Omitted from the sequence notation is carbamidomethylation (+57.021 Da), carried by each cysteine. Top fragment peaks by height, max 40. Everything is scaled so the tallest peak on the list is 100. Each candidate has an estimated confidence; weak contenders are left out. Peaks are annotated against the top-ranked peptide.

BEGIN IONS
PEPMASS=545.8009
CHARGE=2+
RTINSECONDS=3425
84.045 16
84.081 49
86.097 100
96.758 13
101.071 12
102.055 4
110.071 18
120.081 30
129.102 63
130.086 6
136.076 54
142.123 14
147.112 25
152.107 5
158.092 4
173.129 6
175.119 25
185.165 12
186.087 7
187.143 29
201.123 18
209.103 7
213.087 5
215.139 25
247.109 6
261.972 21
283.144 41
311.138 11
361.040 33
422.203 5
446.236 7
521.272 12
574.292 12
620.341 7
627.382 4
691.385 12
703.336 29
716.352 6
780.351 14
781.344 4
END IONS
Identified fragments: imm(L/I) (86.097); y1-18 (129.102); imm(K-17) (84.081); a2 (187.143); y1 (147.112); b2 (215.139); imm(Q-17) (84.045); y4 (521.272); y6 (691.385); imm(Q) (101.071); y5 (620.341); y1-17 (130.086); y3 (422.203); y6-64 (627.382)
Peptide: LTGQAVVM(ox)QK (confidence 0.99)
Mods: oxidation on M8 | Formula: C46H83N13O15S | Monoisotopic mass: 1089.5852 Da | Error: +1.8 ppm | Share of listed intensity explained: 47% | Bonds covered: 6 of 9 | Measured neutral mass: 1089.587 Da | Order not shown by the fragments: L1-T2, G3-Q4, M8-Q9

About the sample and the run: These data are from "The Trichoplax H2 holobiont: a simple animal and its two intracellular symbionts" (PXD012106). This one is from Trichoplax sp. H2. Recorded for this sample: material: whole animals. The sample was digested using trypsin. These are HCD spectra acquired on Q Exactive.